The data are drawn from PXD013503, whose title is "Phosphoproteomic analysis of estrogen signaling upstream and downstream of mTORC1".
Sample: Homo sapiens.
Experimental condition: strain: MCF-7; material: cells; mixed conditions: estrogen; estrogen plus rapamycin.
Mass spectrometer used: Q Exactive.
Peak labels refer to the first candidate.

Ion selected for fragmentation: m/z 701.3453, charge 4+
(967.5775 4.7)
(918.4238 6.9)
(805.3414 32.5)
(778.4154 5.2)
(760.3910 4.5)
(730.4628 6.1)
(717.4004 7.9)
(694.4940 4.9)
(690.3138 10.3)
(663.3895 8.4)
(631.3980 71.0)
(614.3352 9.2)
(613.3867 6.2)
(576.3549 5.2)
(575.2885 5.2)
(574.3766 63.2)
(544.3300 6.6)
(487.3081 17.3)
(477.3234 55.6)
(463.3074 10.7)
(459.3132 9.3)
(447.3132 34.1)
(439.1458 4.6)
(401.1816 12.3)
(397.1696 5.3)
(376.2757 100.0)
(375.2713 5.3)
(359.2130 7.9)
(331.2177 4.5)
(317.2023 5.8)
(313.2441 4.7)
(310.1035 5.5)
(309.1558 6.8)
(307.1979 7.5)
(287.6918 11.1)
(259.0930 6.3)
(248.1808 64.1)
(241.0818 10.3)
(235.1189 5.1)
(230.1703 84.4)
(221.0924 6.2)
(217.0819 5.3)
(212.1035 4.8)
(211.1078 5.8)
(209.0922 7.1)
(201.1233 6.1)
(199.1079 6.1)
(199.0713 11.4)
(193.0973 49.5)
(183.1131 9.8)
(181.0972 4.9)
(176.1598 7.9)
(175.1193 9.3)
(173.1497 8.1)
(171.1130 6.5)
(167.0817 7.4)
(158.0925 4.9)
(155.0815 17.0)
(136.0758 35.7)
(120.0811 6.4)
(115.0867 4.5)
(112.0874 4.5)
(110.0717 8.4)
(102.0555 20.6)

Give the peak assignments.
102.0555 Imm-E, 230.1703 tag ion, 287.6918 y3^2, 307.1979 y4-18^2, 331.2177 a1, 359.2130 b1, 376.2757 y1, 459.3132 y2-18, 477.3234 y2, 574.3766 y3, 575.2885 b3, 613.3867 y4-18, 631.3980 y4, 690.3138 b4, 730.4628 y5, 805.3414 b5, 918.4238 b6

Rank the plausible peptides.
[TMT6plex]-ESEDDLNK[TMT6plex]ES[Phospho]EEEVGPTK[TMT6plex], almost certain, 99%

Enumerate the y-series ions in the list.
y1, y2, y3, y4 and y5.

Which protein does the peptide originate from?
17S U2 SnRNP complex component HTATSF1 (HTATSF1, O43719), residues 520 to 537.

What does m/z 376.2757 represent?
The m/z 376.2757 peak is y1, meaning the last residue (K), charge 1+.

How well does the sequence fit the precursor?
The m/z should be 701.3439 in theory, so the error is +2.0 ppm.